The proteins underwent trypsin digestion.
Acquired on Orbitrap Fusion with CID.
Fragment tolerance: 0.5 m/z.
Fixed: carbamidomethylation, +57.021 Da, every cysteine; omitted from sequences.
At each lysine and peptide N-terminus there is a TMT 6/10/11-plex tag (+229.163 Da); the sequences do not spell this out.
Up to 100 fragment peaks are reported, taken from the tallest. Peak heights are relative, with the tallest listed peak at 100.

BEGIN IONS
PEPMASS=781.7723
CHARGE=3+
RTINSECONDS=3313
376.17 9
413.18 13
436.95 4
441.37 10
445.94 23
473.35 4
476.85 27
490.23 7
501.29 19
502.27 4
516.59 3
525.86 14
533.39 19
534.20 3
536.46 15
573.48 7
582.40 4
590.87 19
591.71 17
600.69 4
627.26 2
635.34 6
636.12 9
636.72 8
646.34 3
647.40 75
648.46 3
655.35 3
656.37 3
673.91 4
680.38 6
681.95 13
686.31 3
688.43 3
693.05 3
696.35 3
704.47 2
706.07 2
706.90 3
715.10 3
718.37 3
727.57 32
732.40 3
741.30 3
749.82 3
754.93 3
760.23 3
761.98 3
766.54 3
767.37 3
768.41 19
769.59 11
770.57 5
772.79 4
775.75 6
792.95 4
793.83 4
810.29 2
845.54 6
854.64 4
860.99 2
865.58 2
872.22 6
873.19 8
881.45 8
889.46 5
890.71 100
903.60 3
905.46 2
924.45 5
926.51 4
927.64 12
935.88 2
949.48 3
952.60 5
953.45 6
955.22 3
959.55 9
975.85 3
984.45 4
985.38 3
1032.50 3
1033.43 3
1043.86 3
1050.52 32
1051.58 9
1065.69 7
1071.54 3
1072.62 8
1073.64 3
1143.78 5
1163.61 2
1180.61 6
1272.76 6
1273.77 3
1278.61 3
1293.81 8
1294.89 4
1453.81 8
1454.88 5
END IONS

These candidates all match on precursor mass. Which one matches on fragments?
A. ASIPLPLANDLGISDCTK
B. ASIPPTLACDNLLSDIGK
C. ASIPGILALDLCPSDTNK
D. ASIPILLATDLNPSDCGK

Answer: C

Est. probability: 0.99
Marked peaks: 890.71 = y6; 647.40 = b11²⁺; 1050.52 = y7; 727.57 = b12²⁺; 476.85 = b8²⁺; 445.94 = y6²⁺; 590.87 = b10²⁺; 768.41 = b6; 501.29 = b3; 533.39 = b9²⁺; 525.86 = y7²⁺; 927.64 = b16²⁺; 769.59 = b6 13C; 441.37 = b7²⁺; 376.17 = y1; 1051.58 = y7 13C; 881.45 = b7; 1453.81 = b12; 1293.81 = b11; 490.23 = y2; 1065.69 = b9; 1180.61 = b10; 1454.88 = b12 13C; 952.60 = b8; 1294.89 = b11 13C; 502.27 = b3 13C; 696.35 = y10²⁺; 1032.50 = y7-H2O; 655.35 = b5; 1278.61 = y9; 1163.61 = y8